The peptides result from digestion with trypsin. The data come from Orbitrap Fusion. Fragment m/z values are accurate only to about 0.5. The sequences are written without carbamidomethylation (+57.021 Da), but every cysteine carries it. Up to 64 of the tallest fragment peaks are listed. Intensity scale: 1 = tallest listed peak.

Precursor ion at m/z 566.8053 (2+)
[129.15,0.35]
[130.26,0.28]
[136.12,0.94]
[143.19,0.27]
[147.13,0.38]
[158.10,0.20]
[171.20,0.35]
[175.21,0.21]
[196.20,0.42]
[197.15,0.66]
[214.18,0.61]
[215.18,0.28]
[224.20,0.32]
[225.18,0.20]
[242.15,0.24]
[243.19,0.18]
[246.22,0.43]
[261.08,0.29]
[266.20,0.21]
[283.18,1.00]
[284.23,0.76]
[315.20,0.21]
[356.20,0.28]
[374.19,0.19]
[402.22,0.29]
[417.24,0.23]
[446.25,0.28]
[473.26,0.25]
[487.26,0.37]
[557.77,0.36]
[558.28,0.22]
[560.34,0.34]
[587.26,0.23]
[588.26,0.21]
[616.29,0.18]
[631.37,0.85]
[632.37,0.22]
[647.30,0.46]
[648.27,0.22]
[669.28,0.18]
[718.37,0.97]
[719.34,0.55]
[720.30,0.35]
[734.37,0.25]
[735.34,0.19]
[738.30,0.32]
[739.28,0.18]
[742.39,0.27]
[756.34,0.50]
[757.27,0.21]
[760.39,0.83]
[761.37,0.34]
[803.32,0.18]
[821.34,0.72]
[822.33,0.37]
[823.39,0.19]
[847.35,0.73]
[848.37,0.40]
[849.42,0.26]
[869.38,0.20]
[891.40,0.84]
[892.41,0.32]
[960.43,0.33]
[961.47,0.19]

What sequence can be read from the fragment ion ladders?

The precursor m/z of 566.8053 at charge 2+ translates to a neutral mass of 1131.596 Da.

y ions, from the C-terminus, starting at water plus a proton (19.018):
y1 147.13: +128.11 = K/Q
y2 246.22: +99.09 = V
y4 446.25: +200.03 = possibly A + E, or L/I + S, or T + V (order not shown)
y5 560.34: +114.09 = N
y6 631.37: +71.03 = A
y7 760.39: +129.02 = E
y8 891.40: +131.01 = M
The gap from the last y ion to the whole peptide (MH+) is 241.20, which corresponds to possibly K/Q + L/I (order not shown)

Combined: [gap 241.20]MEAN[gap 200.03]V(K/Q). These steps give only the mass of each gap.

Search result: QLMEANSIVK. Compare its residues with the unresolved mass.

241.20: QL, 241.143 by calculation
200.03: SI, 200.116 by calculation
Calculated mass 1131.596 Da; observed 1131.596 Da.

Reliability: near certain, 99%
Fragment annotation: 129.15 (y1-H2O) | 147.13 (y1) | 214.18 (a2) | 224.20 (b2-H2O) | 242.15 (b2) | 246.22 (y2) | 356.20 (b3-NH3) | 446.25 (y4) | 557.77 (p-H2O²⁺) | 560.34 (y5) | 631.37 (y6) | 632.37 (y6 iso1) | 669.28 (b6-H2O) | 742.39 (y7-H2O) | 756.34 (b7-H2O) | 760.39 (y7) | 761.37 (y7 iso1) | 869.38 (b8-H2O) | 891.40 (y8) | 892.41 (y8 iso1)